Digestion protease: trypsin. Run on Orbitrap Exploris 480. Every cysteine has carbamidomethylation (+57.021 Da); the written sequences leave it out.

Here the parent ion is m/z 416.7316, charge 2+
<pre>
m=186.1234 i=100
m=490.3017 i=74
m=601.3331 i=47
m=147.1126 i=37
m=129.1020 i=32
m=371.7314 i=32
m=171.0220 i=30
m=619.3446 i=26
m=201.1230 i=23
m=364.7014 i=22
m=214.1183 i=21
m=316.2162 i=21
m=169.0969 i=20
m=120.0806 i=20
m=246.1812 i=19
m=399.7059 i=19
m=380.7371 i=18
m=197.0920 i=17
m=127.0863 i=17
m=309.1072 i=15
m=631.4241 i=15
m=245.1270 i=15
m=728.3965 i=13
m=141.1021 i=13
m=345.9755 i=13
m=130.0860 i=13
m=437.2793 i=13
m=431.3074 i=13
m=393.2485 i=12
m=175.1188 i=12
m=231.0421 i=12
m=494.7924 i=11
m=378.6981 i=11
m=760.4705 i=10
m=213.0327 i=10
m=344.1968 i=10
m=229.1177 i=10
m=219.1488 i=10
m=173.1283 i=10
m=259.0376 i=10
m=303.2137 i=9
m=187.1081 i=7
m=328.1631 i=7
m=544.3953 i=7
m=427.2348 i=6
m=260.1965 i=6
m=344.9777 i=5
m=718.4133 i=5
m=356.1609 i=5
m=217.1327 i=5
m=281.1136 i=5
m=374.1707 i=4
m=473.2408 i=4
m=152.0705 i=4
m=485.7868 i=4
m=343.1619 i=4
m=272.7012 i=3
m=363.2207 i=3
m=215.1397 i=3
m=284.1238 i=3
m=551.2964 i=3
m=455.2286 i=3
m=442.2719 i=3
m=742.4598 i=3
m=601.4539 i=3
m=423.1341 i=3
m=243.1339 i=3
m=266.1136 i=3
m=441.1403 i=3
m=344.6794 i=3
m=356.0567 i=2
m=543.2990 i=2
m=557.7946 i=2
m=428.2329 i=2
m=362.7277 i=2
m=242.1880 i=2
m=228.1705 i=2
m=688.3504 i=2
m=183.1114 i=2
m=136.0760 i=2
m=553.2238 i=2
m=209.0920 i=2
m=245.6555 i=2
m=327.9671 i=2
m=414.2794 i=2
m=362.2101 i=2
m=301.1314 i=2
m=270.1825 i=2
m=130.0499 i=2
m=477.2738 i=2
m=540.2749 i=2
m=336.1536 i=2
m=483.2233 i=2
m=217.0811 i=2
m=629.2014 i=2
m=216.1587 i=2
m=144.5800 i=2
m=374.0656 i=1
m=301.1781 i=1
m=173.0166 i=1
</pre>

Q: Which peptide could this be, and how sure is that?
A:
1. NVEPFVK (98%)

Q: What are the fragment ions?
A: y1 (147.11), y2 (246.18), y3 (393.25), y4 (490.30), y4++ (245.66), y5 (619.34), y6 (718.41), b2 (214.12), b3 (343.16), y1-H2O (129.10), y1-NH3 (130.09), y2-H2O (228.17), y5-H2O (601.33), b2-NH3 (197.09), a2 (186.12), int PFV (344.20), int EPF-H2O (356.16), int EPF (374.17), int VEPF (473.24), F immonium (120.08)

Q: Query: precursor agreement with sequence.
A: The theoretical value, m/z 416.7318, yields a relative error of -0.5 ppm.